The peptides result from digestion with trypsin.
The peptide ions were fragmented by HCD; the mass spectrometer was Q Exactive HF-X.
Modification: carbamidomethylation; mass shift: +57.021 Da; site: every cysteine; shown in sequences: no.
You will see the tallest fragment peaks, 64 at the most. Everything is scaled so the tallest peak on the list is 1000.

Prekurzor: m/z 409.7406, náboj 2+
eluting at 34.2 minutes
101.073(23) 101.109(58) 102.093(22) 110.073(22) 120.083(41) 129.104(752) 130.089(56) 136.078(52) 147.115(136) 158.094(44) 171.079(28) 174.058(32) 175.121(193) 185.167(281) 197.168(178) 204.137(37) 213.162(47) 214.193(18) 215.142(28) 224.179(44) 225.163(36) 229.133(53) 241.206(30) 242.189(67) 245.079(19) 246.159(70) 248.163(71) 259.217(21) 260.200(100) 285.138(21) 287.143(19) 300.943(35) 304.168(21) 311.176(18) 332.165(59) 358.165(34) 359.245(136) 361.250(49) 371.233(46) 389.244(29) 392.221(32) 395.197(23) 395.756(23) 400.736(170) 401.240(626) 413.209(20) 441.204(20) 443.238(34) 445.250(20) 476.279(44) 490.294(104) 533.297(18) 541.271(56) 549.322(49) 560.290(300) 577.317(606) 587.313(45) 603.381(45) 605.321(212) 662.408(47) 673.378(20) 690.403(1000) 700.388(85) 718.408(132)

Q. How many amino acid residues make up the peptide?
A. It contains 7 residues.

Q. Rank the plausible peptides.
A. QSLTELK
P(correct): 0.95

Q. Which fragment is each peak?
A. {"147.115": "y1 +K", "260.200": "y2 +L", "389.244": "y3 +E", "490.294": "y4 +T", "603.381": "y5 +L", "129.104": "y1-H2O", "130.089": "y1-NH3", "242.189": "y2-H2O", "371.233": "y3-H2O", "673.378": "y6-NH3", "311.176": "b3-H2O", "413.209": "b4-NH3", "541.271": "b5-H2O", "101.073": "a1", "400.736": "precursor-H2O++", "101.109": "imm K"}

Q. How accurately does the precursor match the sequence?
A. With a calculated m/z of 409.7345, the error comes to +14.8 ppm.

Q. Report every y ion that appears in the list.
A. y1, y2, y3, y4 and y5.

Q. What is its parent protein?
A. Ribonuclease P protein component (rnpA, A0AAW9JYP3, Carnobacterium maltaromaticum), residues 66 to 72 (not unique: other genes encoding it, 1).

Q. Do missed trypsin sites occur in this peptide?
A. No missed sites.